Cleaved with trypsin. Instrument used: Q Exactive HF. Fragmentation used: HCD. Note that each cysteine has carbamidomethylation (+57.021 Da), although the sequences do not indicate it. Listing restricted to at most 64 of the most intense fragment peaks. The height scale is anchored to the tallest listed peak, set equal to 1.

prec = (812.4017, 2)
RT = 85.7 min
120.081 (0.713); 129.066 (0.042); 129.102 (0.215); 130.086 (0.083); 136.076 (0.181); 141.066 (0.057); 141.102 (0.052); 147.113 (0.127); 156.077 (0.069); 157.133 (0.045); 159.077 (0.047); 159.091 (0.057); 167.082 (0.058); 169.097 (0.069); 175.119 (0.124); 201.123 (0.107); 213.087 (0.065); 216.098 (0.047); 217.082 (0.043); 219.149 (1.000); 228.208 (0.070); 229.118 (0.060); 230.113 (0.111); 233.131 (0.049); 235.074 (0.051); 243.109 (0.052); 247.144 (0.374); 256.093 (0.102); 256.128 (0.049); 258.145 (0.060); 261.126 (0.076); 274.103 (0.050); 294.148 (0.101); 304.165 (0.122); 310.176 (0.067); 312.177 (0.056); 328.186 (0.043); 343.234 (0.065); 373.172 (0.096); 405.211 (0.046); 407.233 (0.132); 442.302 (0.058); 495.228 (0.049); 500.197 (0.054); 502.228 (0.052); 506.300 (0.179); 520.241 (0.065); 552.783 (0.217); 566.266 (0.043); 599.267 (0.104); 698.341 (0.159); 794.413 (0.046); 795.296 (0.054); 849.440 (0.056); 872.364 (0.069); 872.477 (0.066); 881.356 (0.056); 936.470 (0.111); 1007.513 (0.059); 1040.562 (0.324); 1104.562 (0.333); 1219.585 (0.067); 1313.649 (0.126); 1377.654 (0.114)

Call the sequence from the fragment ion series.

With m/z 812.4017 and charge 2+, the precursor has a neutral mass of 1622.789 Da.

y ladder as read from the C-terminus, with water plus a proton (19.018) as the base:
y1 147.113: +128.095 = K
y2 294.148: +147.035 = M(+15.99)
y3 407.233: +113.085 = L/I
y4 506.300: +99.067 = V
y? 849.440: +343.140 = a stretch of undetermined residues
y? 936.470: +87.030 = S
y? 1007.513: +71.043 = A
y? 1104.562: +97.049 = P
y? 1219.585: +115.023 = D
y? 1377.654: +158.069 = tentatively A + S, or G + T, order unknown
Step from the last y ion to MH+: 246.14 = tentatively F + V, order unknown

b ladder, read from the N-terminal end, beginning with a proton (1.007):
b2 247.144: +246.137 = tentatively F + V, order unknown
b3 304.165: +57.021 = G
b4 405.211: +101.046 = T
b5 520.241: +115.030 = D

What the steps support is {246.137}GTDPAS{343.140}VLM[Oxidation]K; they leave the rest open. I and L are not distinguished.

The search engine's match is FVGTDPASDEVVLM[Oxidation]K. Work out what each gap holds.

FV accounts for the 246.137 gap (calc. 246.137).
DEV accounts for the 343.140 gap (calc. 343.138).
Calculated mass 1622.786 Da; observed 1622.789 Da.

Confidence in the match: near certain, 99%
Explained peaks: immonium F = 120.081 | y1-H2O = 129.102 | y1-NH3 = 130.086 | internal-GT-H2O = 141.066 | internal-PA-CO = 141.102 | y1 = 147.113 | internal-GT = 159.077 | internal-PA = 169.097 | internal-EV-CO = 201.123 | internal-DP = 213.087 | internal-TD = 217.082 | a2 = 219.149 | internal-EV = 229.118 | internal-LM[Oxidation]-CO = 233.131 | b2 = 247.144 | internal-GTD-H2O = 256.093 | internal-PAS = 256.128 | internal-VGT = 258.145 | internal-LM[Oxidation] = 261.126 | internal-GTD = 274.103 | y2 = 294.148 | b3 = 304.165 | internal-EVV-H2O = 310.176 | internal-EVV = 328.186 | y3-CH4SO = 343.234 | internal-VGTD = 373.172 | b4 = 405.211 | y3 = 407.233 | y4-CH4SO = 442.302 | internal-PASDE = 500.197 | b5-H2O = 502.228 | y4 = 506.300 | b5 = 520.241 | y10++ = 552.783 | internal-PASDEV = 599.267 | y7 = 849.440 | y8-CH4SO = 872.477 | y8 = 936.470 | y9 = 1007.513 | y10-CH4SO = 1040.562 | y10 = 1104.562 | y11 = 1219.585 | y13-CH4SO = 1313.649 | y13 = 1377.654